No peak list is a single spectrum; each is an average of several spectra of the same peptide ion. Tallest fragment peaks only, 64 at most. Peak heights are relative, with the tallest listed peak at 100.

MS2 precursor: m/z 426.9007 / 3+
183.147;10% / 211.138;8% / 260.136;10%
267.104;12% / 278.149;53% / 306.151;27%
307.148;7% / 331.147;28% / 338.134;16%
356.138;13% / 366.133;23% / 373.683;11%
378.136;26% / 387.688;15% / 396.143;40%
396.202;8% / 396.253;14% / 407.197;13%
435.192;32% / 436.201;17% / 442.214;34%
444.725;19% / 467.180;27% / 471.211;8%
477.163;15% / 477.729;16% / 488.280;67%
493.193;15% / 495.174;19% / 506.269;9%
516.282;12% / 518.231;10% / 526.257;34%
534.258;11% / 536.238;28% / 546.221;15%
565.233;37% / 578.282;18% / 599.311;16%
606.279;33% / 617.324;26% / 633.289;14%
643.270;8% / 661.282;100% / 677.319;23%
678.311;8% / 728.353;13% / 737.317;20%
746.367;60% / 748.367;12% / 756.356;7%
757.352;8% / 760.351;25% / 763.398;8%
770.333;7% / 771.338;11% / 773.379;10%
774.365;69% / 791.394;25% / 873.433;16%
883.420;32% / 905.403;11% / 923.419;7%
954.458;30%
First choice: KVPAHEEPIMK (99%)
Modifications: none
Formula: C57H95N15O16S
Theoretical neutral mass: 1277.6802 Da
Explained intensity: 67%
Peak identities: 211.138 (b_2-NH3), 260.136 (y_2-H2O), 267.104 (int. HE), 278.149 (y_2), 306.151 (int. PAH), 307.148 (int. PAH isotope), 338.134 (int. EEP-H2O), 356.138 (int. EEP), 373.683 (y_6++), 378.136 (int. HEE-H2O), 387.688 (b_7-NH3++), 396.143 (int. HEE), 396.202 (b_7++), 396.253 (b_4), 435.192 (int. PAHE), 436.201 (int. PAHE isotope), 442.214 (y_7++), 444.725 (b_8++), 467.180 (int. AHEE), 477.729 (y_8++), 488.280 (y_4), 493.193 (int. HEEP), 516.282 (b_5-NH3), 526.257 (y_9++), 599.311 (y_5-H2O), 617.324 (y_5), 661.282 (int. PAHEEP), 728.353 (y_6-H2O), 746.367 (y_6), 763.398 (a_7), 773.379 (b_7-H2O), 774.365 (b_7-NH3), 791.394 (b_7), 883.420 (y_7), 954.458 (y_8)

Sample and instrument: Organism: Zea mays. Fragmentation = CID.